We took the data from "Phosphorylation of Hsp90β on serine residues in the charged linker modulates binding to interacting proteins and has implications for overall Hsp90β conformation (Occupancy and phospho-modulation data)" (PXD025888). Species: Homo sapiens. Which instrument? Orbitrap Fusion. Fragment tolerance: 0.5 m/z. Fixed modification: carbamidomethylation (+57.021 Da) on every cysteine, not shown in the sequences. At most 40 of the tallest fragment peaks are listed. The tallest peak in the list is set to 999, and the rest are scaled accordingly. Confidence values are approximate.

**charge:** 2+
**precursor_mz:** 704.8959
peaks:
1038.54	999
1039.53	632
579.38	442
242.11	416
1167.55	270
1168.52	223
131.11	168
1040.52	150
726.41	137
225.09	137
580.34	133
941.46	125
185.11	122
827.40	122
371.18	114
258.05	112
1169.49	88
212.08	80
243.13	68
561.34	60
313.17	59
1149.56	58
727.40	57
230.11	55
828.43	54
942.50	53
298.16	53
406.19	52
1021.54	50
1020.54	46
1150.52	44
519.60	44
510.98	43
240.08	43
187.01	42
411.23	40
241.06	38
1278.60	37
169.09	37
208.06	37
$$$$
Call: IQEPNTFPAILR(+10)
Certainty: 99%
PTMs: a heavy SILAC label on R12; Chemical formula: C58[13C]6H103N13[15N]4O18; Calculated mass: 1407.7750 Da; Source protein: N-acetylglucosamine-6-sulfatase (GNS, P15586); Neutral mass: 1407.777 Da; Order taken from the database: I1-Q2, P8-A9
Marked peaks:
- y1, 185.11
- b2-17, 225.09
- b2, 242.11
- y2, 298.16
- b3, 371.18
- y3, 411.23
- y5-18, 561.34
- y5, 579.38
- y5 isotope, 580.34
- y6, 726.41
- y6 isotope, 727.40
- y7, 827.40
- y7 isotope, 828.43
- y8, 941.46
- y8 isotope, 942.50
- y9-18, 1020.54
- y9-17, 1021.54
- y9, 1038.54
- y9 isotope, 1039.53
- y10-18, 1149.56
- y10, 1167.55
- y10 isotope, 1168.52
- y11-17, 1278.60